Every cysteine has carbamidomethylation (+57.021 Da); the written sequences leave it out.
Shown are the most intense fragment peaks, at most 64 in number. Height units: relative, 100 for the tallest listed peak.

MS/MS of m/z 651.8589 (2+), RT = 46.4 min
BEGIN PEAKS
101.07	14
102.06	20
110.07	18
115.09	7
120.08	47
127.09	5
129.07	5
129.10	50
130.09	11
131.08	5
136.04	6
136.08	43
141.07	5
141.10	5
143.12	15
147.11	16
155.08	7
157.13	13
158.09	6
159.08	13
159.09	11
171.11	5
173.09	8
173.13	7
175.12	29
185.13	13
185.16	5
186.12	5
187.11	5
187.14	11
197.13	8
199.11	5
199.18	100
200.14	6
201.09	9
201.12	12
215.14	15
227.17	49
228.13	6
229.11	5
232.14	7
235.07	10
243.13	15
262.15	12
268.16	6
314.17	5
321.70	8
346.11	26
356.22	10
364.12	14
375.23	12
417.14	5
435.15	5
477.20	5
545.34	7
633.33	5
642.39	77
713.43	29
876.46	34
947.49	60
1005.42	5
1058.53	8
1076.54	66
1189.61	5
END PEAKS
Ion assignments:
ion	m/z
y1	175.12
y2	262.15
y3	375.23
y5	545.34
y6	642.39
y6^2+	321.70
y7	713.43
y8	876.46
y9	947.49
y10	1076.54
b2	227.17
b3	356.22
y1-NH3	158.09
y10-H2O	1058.53
a2	199.18
int(PG-CO)	127.09
int(GI-CO)	143.12
int(PG)	155.08
int(GI)	171.11
int(EA-CO)	173.09
int(IS-CO)	173.13
int(EA)	201.09
int(IS)	201.12
int(LE-CO)	215.14
int(AM[Dioxidation])	235.07
int(LE)	243.13
int(PGI)	268.16
int(LEA)	314.17
int(EAM[Dioxidation]-H2O)	346.11
int(EAM[Dioxidation])	364.12
int(EAM[Dioxidation]A)	435.15
int(LEAM[Dioxidation])	477.20
imm E	102.06
Interpretation: LLEAM[Dioxidation]APGIISR
Certainty: fairly high
Alternative assignments: nothing close
Calculated mass: 1301.7013 Da; Error: +1.5 ppm; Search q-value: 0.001; Source protein: ATP synthase subunit alpha, chloroplastic (atpA, A0T0F1); Taxon: Phaeodactylum tricornutum; Residues the ladder does not order: G8-I9

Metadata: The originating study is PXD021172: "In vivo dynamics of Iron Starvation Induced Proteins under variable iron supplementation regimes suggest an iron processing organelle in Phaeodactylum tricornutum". Organism: Phaeodactylum tricornutum. Recorded for this sample: material: cells. The proteins had been digested by trypsin. Spectrometer: Q Exactive Plus.